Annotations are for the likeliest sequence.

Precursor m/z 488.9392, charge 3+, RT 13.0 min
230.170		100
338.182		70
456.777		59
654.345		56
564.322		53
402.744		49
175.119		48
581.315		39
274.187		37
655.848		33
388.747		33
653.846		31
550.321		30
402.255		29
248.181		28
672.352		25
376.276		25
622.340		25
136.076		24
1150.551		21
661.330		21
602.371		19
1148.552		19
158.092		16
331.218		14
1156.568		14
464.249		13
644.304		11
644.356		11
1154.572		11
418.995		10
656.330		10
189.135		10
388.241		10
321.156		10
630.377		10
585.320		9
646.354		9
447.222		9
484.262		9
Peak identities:
136.08: imm(Y)
158.09: y1-NH3
175.12: y1
230.17: intact tag
321.16: y2-NH3
338.18: y2
402.74: b3++
447.22: b2
564.32: b6++
644.30: y5-NH3
661.33: y5
Peptide call: (tmt)-GC(cam)K(tmt)PPEYR
Estimated probability: 0.95
Formula: C59[13C]8H107N15[15N]2O17S
Calculated monoisotopic mass: 1463.7961 Da
Precursor error: -0.2 ppm
From protein: Major facilitator superfamily domain-containing protein 6 (Mfsd6, A6INV8)
Protein positions: 362-369
Organism: Rattus norvegicus
Order taken from the database: G1-C2, P4-E6

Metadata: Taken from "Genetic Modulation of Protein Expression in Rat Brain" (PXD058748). In terms of species, the sample is from Rattus norvegicus. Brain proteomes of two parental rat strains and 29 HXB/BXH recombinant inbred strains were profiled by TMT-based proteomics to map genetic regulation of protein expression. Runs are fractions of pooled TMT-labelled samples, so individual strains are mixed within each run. Sample conditions: material: whole brain. The proteins were cleaved with trypsin. Spectra were recorded on Orbitrap Fusion using HCD fragmentation.